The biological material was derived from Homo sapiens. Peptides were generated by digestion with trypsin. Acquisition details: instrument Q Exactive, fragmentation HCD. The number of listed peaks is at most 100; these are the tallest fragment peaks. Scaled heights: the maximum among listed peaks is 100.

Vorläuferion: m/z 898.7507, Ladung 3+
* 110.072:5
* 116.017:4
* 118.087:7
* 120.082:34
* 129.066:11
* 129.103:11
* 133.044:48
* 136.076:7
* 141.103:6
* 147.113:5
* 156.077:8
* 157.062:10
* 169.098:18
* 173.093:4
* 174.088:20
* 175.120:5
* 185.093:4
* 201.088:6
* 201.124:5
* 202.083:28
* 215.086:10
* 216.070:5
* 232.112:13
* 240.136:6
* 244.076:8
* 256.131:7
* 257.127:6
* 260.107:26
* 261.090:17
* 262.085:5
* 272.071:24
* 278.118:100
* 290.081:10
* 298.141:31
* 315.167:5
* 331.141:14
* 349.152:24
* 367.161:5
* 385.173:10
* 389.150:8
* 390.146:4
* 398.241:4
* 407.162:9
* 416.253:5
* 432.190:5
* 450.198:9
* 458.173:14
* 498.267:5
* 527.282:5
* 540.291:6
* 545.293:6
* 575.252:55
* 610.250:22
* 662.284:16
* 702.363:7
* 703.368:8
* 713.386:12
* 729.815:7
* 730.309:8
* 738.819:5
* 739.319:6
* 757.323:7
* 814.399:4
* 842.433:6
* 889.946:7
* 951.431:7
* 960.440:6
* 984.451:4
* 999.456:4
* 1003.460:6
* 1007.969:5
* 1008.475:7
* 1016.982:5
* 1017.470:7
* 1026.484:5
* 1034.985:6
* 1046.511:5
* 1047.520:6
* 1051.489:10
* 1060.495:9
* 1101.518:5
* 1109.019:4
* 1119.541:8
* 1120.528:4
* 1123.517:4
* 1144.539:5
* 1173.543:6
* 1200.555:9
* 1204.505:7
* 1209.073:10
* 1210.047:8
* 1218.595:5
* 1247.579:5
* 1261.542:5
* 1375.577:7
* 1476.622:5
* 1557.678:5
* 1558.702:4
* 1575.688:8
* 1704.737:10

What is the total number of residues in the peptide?
Peptide length = 24 residues.

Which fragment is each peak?
ion	m/z
immonium H	110.072
y1	118.087
immonium F	120.082
immonium C(cam)	133.044
internal PA-CO	141.103
internal PA	169.098
internal AE-CO	173.093
a2	174.088
internal SP	185.093
internal AE	201.088
internal VT	201.124
b2	202.083
internal TC[Carbamidomethyl]-H2O	244.076
internal SPA	256.131
y2-H2O	260.107
internal TC[Carbamidomethyl]	262.085
internal EC[Carbamidomethyl]-H2O	272.071
y2	278.118
internal EC[Carbamidomethyl]	290.081
internal PAE	298.141
internal NTV	315.167
b3-H2O	331.141
b3	349.152
internal SPAE	385.173
y3-H2O	389.150
internal TC[Carbamidomethyl]Q	390.146
y3	407.162
internal KSLS	416.253
b4-H2O	432.190
b4	450.198
internal PAEC[Carbamidomethyl]	458.173
y5	575.252
y6	662.284
b13-H2O²⁺	729.815
b13-NH3²⁺	730.309
b13²⁺	738.819
b13²⁺ M+1	739.319
b17-H2O²⁺	951.431
b17²⁺	960.440
b18-H2O²⁺	1007.969
b18-H2O²⁺ M+1	1008.475
b18²⁺	1016.982
b19-H2O²⁺	1051.489
b19²⁺	1060.495
b20²⁺	1109.019
y10	1119.541
b21²⁺	1144.539
y21²⁺	1173.543
b22-NH3²⁺	1200.555
b10	1204.505
b11	1261.542
b12	1375.577
b13	1476.622
b14-H2O	1557.678
b14	1575.688
b15	1704.737

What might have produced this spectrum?
1. NSFTC[Carbamidomethyl]QVTHEGNTVEKSLSPAEC[Carbamidomethyl]V [0.99]

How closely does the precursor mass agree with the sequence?
The computed m/z is 898.7427; the error is therefore +9.0 ppm.

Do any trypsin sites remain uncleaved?
1: after K16.

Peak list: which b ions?
b2, b3, b4, b10, b11, b12, b13, b14, b15, b17, b18, b19, b20 and b21.